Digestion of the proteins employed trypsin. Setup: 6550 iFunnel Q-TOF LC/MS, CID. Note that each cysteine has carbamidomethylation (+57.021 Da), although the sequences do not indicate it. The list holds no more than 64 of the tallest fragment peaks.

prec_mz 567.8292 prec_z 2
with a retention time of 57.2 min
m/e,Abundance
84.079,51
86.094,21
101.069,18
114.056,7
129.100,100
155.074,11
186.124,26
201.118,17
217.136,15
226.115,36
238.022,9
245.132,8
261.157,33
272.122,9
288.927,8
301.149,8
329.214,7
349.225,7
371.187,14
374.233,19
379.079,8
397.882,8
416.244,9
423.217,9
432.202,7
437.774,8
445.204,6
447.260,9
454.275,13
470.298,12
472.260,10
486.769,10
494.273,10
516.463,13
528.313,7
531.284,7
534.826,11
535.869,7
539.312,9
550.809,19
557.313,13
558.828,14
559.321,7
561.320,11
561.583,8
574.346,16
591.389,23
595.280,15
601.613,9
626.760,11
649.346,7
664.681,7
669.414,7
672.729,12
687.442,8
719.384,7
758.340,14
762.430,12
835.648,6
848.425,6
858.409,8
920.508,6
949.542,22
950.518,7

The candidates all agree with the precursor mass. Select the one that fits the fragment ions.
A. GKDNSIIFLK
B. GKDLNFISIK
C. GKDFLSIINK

(C)
b and y ions matched: 4 for A, 4 for B and 8 for C.

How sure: very high, 99%
Labelled peaks: imm K-NH3 at 84.079; imm L/I at 86.094; b2 at 186.124; y2 at 261.157; b3 at 301.149; y3 at 374.233; y4-NH3 at 470.298; y9²⁺ at 539.312; precursor-H2O²⁺ at 558.828; precursor-NH3²⁺ at 559.321; y5 at 574.346; y6 at 687.442; y8 at 949.542